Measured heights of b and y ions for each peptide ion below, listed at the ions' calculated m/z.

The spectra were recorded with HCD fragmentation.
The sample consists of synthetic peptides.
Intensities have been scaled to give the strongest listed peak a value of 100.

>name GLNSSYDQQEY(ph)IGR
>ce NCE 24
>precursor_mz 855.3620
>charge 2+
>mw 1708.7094
  [1478.583,19] "b12"
  [1425.568,37] "y11"
  [1365.500,15] "b11"
  [1338.536,54] "y10"
  [1251.504,93] "y9"
  [1122.470,6] "b10"
  [1088.441,100] "y8"
  [973.414,17] "y7"
  [865.369,7] "b8"
  [845.355,19] "y6"
  [770.309,85] "y12 2+"
  [737.310,18] "b7"
  [717.297,45] "y5"
  [713.288,29] "y11 2+"
  [669.772,7] "y10 2+"
  [622.283,15] "b6"
  [588.254,47] "y4"
  [459.220,8] "b5"
  [372.188,21] "b4"
  [345.224,43] "y3"
  [285.156,28] "b3"
  [232.140,54] "y2"
  [175.119,6] "y1"
  [171.113,15] "b2"
END

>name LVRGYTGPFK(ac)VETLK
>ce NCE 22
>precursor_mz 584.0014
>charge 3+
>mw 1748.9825
  [1161.651,2] "y10"
  [1060.604,5] "y9"
  [1003.582,11] "y8"
  [991.536,8] "b9"
  [906.529,26] "y7"
  [818.956,2] "y14 2+"
  [802.446,3] "b14 2+"
  [769.422,8] "y13 2+"
  [759.461,37] "y6"
  [747.415,65] "b7"
  [745.904,5] "b13 2+"
  [695.380,6] "b12 2+"
  [690.393,15] "b6"
  [630.859,10] "b11 2+"
  [589.356,59] "y5"
  [581.329,47] "y10 2+"
  [530.805,29] "y9 2+"
  [502.295,100] "y8 2+"
  [496.272,7] "b9 2+"
  [490.287,19] "y4"
  [422.737,14] "b8 2+"
  [380.234,9] "y6 2+"
  [374.211,8] "b7 2+"
  [369.261,2] "b3"
  [361.245,9] "y3"
  [345.700,2] "b6 2+"
  [295.181,2] "y5 2+"
  [260.197,3] "y2"
  [147.113,6] "y1"
END

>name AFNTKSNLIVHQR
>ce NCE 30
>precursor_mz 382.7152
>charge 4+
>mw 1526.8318
  [966.548,10] "y8"
  [879.516,6] "y7"
  [765.473,4] "y6"
  [677.367,3] "b12 2+"
  [652.389,28] "y5"
  [649.330,3] "b6"
  [598.349,8] "y10 2+"
  [547.825,15] "y9 2+"
  [539.305,100] "y4"
  [486.272,3] "y12 3+"
  [483.778,11] "y8 2+"
  [440.236,67] "y3"
  [437.249,5] "y11 3+"
  [399.235,6] "y10 3+"
  [326.698,4] "y5 2+"
  [303.178,26] "y2"
  [270.156,12] "y4 2+"
  [220.622,21] "y3 2+"
  [219.113,8] "b2"
  [175.119,35] "y1"
END

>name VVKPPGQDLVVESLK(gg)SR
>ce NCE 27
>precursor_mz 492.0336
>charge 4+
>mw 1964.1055
  [1033.604,17] "b10"
  [1031.584,5] "y8"
  [934.536,43] "b9"
  [933.526,18] "y16 2+"
  [932.516,44] "y7"
  [833.448,76] "y6"
  [821.452,15] "b8"
  [819.944,45] "y14 2+"
  [771.418,7] "y13 2+"
  [706.425,8] "b7"
  [704.405,100] "y5"
  [674.877,2] "b13 2+"
  [631.361,4] "b12 2+"
  [622.686,6] "y16 3+"
  [617.373,37] "y4"
  [589.664,20] "y15 3+"
  [566.840,6] "b11 2+"
  [546.965,12] "y14 3+"
  [517.306,19] "b10 2+"
  [516.296,4] "y8 2+"
  [504.289,95] "y3"
  [467.771,28] "b9 2+"
  [466.762,16] "y7 2+"
  [463.256,1] "y11 3+"
  [417.227,10] "y6 2+"
  [411.229,15] "b8 2+"
  [352.706,18] "y5 2+"
  [327.239,2] "b3"
  [309.190,11] "y4 2+"
  [262.151,36] "y2"
  [252.648,5] "y3 2+"
  [199.144,36] "b2"
  [175.119,6] "y1"
END